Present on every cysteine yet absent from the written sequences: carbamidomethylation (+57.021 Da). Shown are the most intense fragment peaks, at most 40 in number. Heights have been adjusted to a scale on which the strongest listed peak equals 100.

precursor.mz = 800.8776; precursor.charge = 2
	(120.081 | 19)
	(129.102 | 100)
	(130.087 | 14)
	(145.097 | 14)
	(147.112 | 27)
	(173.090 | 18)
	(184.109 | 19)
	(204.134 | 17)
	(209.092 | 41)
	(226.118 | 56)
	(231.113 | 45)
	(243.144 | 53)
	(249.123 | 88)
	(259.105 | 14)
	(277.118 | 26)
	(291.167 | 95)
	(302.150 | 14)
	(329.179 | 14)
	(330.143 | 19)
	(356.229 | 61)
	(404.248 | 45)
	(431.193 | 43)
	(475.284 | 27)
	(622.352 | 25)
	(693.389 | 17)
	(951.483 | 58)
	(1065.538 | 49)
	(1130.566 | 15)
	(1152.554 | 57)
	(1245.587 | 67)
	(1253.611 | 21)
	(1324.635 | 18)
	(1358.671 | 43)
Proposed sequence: EFATSNGSNAFALSGK (fairly high, 90%)
Formula: C69H105N19O25; Monoisotopic mass: 1599.7529 Da; Precursor error: -7.6 ppm; Share of listed intensity explained: 67%; Bonds covered: 12 of 15; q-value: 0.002; Precursor neutral mass: 1599.741 Da
Peaks accounted for:
	(120.081 | 19) = imm. F
	(129.102 | 100) = y1-H2O
	(130.087 | 14) = y1-NH3
	(145.097 | 14) = int(AT-CO)
	(147.112 | 27) = y1
	(173.090 | 18) = int(AT)
	(184.109 | 19) = unknown
	(204.134 | 17) = y2
	(209.092 | 41) = unknown
	(226.118 | 56) = unknown
	(231.113 | 45) = unknown
	(243.144 | 53) = unknown
	(249.123 | 88) = a2
	(259.105 | 14) = b2-H2O
	(277.118 | 26) = b2
	(291.167 | 95) = y3
	(302.150 | 14) = unknown
	(329.179 | 14) = int(ALSG)
	(330.143 | 19) = b3-H2O
	(356.229 | 61) = unknown
	(404.248 | 45) = y4
	(431.193 | 43) = b4-H2O
	(475.284 | 27) = y5
	(622.352 | 25) = y6
	(693.389 | 17) = y7
	(951.483 | 58) = y10
	(1065.538 | 49) = y11
	(1130.566 | 15) = unknown
	(1152.554 | 57) = y12
	(1245.587 | 67) = unknown
	(1253.611 | 21) = y13
	(1324.635 | 18) = y14
	(1358.671 | 43) = unknown

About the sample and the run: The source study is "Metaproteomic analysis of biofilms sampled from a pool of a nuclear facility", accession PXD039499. Recorded for this sample: organism: biofilm bacterial community (Sphingomonas, Caulobacter, Acidovorax); material: biofilm scraped from pool wall; setting: storage pool for radioactive materials in a nuclear facility. The proteins underwent trypsin digestion. Instrument = Q Exactive HF.